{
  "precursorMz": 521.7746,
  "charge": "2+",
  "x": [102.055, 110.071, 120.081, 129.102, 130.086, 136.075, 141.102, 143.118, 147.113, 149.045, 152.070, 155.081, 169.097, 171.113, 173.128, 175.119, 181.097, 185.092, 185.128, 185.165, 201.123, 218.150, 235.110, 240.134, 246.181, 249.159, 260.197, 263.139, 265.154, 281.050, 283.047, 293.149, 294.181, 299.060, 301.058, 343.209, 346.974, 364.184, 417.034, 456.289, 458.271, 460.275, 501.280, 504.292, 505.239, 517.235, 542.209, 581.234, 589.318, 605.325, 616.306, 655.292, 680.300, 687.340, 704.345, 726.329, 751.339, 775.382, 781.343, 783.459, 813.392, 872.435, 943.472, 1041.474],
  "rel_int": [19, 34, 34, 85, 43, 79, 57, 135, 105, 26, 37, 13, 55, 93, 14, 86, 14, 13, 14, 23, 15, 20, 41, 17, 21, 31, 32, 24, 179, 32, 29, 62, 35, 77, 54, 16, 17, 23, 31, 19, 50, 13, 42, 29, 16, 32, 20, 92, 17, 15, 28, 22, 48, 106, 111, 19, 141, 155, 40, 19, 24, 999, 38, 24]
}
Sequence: VAPADEELAK - 99%
PTMs: none | Monoisotopic mass: 1041.5342 Da | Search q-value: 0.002 | Measured neutral mass: 1041.535 Da | Termini: one end was not made by the enzyme | Order taken from the database: E7-L8
Assigned peaks: 102.055 = immonium E, 129.102 = y1-H2O, 130.086 = y1-NH3, 141.102 = int. AP-CO, 143.118 = a2, 147.113 = y1, 169.097 = int. AP, 171.113 = b2, 185.128 = int. LA, 201.123 = y2-NH3, 218.150 = y2, 240.134 = int. APA, 460.275 = y4, 542.209 = int. PADEE, 589.318 = y5, 655.292 = int. PADEEL, 704.345 = y6, 775.382 = y7, 872.435 = y8, 943.472 = y9

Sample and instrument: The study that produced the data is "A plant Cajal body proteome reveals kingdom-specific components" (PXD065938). The sample derives from Nicotiana benthamiana. Sample conditions: material: leaf nuclear fractions and isolated Cajal bodies; extract: fluorescence-activated sorted nuclei and particles, crosslink reversed; method: label-free, Orbitrap Exploris 480, top20 HCD; pooled peak list. The protease here was trypsin. Where isotope peaks gave a fragment's charge, it was converted to its singly charged m/z.